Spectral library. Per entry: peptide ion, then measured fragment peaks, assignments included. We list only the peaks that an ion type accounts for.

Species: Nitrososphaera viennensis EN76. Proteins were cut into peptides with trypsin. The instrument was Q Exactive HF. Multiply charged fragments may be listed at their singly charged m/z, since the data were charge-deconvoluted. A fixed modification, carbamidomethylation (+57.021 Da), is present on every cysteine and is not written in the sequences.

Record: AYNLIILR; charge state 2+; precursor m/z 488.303
• 86.10 — 527 = immonium L/I
• 87.06 — 218 = immonium N
• 136.08 — 669 = immonium Y
• 175.12 — 207 = y1
• 200.14 — 135 = internal NL-28
• 207.11 — 862 = a2
• 228.13 — 75 = internal NL
• 235.11 — 298 = b2
• 271.18 — 80 = y2-17
• 278.11 — 99 = internal YN
• 288.20 — 65 = y2
• 341.22 — 101 = internal NLI
• 349.15 — 214 = b3
• 401.29 — 344 = y3
• 514.37 — 616 = y4
• 627.46 — 387 = y5
• 724.47 — 115 = y6-17
• 741.50 — 1000 = y6
Estimated confidence: 99%

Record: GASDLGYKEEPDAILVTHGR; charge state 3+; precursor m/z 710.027
• 101.07 — 187 = a2
• 110.07 — 124 = immonium H
• 129.07 — 168 = b2
• 136.08 — 123 = immonium Y
• 175.12 — 143 = y1
• 213.09 — 150 = internal PD
• 232.14 — 118 = y2
• 284.12 — 137 = internal PDA
• 313.11 — 76 = b4-18
• 316.15 — 85 = internal SDL
• 331.12 — 109 = b4
• 341.70 — 68 = y6^2+
• 369.20 — 128 = y3
• 444.21 — 76 = b5
• 470.25 — 594 = y4
• 569.31 — 878 = y5
• 682.40 — 1000 = y6
• 732.89 — 97 = y13^2+
• 795.48 — 77 = y7
• 866.52 — 82 = y8
• 1050.47 — 229 = b10
• 1078.60 — 333 = y10
• 1333.59 — 277 = b13
Estimated confidence: 99%